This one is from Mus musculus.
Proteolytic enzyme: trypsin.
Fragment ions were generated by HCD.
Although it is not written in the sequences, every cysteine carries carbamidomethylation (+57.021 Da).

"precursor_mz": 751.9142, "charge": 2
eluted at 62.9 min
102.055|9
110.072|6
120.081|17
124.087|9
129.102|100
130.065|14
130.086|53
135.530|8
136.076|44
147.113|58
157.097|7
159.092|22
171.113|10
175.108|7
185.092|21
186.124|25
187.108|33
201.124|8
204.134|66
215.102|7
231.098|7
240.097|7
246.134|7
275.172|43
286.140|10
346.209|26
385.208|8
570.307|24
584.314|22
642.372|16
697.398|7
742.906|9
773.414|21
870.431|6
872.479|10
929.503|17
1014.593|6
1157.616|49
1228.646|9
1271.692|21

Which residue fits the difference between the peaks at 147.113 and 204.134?
Peak-to-peak difference 57.021; matches glycine (G), residue mass 57.021.

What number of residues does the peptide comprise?
Peptide length = 14 residues.

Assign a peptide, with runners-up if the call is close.
QMRILMVGLDAAGK [confident, 99%]

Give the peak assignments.
147.113 y1+ +K
204.134 y2+ +G
275.172 y3+ +A
346.209 y4+ +A
642.372 b5+
773.414 b6+ +M
872.479 b7+ +V
929.503 b8+ +G
1157.616 b10+ +LD
1228.646 b11+ +A
129.102 y1-H2O+
130.086 y1-NH3+
186.124 y2-H2O+
187.108 y2-NH3+
570.307 b10-H2O++
742.906 precursor-H2O++
157.097 int(VG)
171.113 int(GL)
286.140 int(GLD)
385.208 int(VGLD)

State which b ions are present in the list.
b5, b6, b7, b8, b10 and b11.

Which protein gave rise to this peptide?
ADP-ribosylation factor 4 (Arf4, P61750), residues 17 to 30 (shared; other genes: 1).

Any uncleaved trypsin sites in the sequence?
Yes: after R3 (1 in all).

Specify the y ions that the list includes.
y1, y2, y3 and y4.